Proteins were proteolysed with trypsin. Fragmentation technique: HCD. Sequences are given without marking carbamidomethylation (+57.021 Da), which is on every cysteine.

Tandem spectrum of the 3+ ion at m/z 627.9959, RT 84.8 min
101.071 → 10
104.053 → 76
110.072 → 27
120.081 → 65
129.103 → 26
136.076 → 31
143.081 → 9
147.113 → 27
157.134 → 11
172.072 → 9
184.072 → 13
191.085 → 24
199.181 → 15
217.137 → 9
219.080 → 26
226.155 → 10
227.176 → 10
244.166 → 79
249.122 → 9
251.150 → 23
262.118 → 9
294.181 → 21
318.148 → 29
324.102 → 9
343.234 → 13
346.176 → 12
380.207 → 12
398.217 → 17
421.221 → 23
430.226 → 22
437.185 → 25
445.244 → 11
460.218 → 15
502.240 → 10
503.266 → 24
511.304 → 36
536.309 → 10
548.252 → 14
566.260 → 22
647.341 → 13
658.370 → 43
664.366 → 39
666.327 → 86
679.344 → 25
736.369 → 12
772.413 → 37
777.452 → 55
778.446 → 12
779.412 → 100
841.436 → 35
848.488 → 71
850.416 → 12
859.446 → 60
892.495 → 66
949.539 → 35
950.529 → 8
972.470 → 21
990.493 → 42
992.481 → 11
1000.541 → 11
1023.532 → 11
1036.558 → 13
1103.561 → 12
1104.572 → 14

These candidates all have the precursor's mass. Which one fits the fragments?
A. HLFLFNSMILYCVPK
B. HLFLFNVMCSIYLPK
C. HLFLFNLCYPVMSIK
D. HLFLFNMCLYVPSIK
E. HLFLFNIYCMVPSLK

A, HLFLFNSMILYCVPK. Ion types: b and y; matched: 17 for A, 7 for B, 6 for C, 6 for D and 6 for E.

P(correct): 99%
Explained peaks: {"104.053": "M immonium", "110.072": "H immonium", "120.081": "F immonium", "129.103": "y1-H2O", "136.076": "Y immonium", "147.113": "y1", "191.085": "SM-CO internal", "199.181": "IL-CO internal", "219.080": "SM internal", "226.155": "y2-H2O", "227.176": "IL internal", "244.166": "y2", "251.150": "b2", "262.118": "FN internal", "324.102": "YC internal", "343.234": "y3", "380.207": "b3-H2O", "398.217": "b3", "421.221": "b7-H2O++", "430.226": "b7++", "437.185": "LYC internal", "445.244": "SMIL internal", "503.266": "y4", "511.304": "b4", "658.370": "b5", "666.327": "y5", "772.413": "b6", "779.412": "y6", "841.436": "b7-H2O", "859.446": "b7", "892.495": "y7", "972.470": "b8-H2O", "990.493": "b8", "1023.532": "y8", "1103.561": "b9", "1104.572": "b9 isotope"}